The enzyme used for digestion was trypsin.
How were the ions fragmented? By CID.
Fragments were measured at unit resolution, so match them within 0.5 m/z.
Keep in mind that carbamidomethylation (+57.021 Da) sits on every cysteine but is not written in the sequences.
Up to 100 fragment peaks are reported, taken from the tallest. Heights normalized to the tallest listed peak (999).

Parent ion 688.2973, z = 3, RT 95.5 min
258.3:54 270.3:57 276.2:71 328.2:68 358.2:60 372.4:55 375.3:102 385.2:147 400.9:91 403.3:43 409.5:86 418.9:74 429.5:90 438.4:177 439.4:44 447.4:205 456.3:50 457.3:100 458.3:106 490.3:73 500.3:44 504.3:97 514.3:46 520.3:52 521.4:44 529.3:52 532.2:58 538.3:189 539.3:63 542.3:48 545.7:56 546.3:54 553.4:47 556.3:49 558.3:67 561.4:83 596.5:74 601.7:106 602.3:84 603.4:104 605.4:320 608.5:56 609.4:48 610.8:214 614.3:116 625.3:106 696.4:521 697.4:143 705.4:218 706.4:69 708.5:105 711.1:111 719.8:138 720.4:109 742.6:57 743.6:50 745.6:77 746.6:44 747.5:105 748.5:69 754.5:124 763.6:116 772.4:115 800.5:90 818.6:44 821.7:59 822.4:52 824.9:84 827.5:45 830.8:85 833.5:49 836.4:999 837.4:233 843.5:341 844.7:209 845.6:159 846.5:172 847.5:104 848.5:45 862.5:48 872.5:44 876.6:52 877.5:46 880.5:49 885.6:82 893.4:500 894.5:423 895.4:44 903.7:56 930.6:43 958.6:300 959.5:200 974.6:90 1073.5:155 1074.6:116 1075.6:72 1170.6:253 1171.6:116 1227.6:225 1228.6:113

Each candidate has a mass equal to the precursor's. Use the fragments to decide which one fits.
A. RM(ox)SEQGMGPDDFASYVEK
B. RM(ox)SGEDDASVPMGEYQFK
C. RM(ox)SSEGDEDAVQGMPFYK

A
Matched b and y ions per candidate: 25 for A, 8 for B and 6 for C.

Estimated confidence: 98%
Peak annotations: y3-NH3 358.2 | y3 375.3 | b8^2 447.4 | y4 538.3 | y4 iso1 539.3 | b10^2 553.4 | y11-H2O^2 605.4 | b11^2 610.8 | y11^2 614.3 | y5 625.3 | y6 696.4 | y6 iso1 697.4 | b6 705.4 | b6 iso1 706.4 | y13^2 708.5 | b13^2 719.8 | b14-H2O^2 754.5 | b14^2 or y14-H2O^2 763.6 | y14^2 772.4 | b7 836.4 | b7 iso1 837.4 | y7 843.5 | y16^2 880.5 | b16-H2O^2 885.6 | b8 893.4 | y8 958.6 | y8 iso1 959.5 | y9 1073.5 | y9 iso1 1074.6 | y10 1170.6 | y10 iso1 1171.6 | y11 1227.6 | y11 iso1 1228.6